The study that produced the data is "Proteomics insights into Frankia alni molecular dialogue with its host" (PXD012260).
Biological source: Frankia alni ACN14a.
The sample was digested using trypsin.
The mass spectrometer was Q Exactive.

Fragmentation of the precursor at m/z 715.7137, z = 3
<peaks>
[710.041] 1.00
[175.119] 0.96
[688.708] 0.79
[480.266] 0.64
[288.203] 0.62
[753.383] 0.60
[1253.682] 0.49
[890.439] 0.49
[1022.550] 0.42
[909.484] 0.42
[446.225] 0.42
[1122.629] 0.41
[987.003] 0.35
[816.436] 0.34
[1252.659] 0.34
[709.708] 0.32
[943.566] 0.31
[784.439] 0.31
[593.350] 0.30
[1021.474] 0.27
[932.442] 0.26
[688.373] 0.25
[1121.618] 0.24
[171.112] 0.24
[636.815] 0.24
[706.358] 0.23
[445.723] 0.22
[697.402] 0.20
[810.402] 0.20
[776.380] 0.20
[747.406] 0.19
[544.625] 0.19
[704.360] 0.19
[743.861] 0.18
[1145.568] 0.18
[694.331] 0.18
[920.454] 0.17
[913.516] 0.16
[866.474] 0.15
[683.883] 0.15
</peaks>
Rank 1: QGAASVHQLEIM[Oxidation]PRPPELR
Estimated confidence: probable
PTMs: oxidation on M12
Calculated mass: 2144.1161 Da
Error: +1.5 ppm
Matched intensity: 35%
Cleavages seen: 6 of 18
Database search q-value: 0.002
Fragment ions: y1 (175.119), y2 (288.203), y10 (1253.682), y11^2 (683.883), y15^2 (909.484), b15^2 (816.436), y5-H2O (593.350), b17-H2O^2 (920.454), p-H2O^3 (709.708), p-NH3^3 (710.041)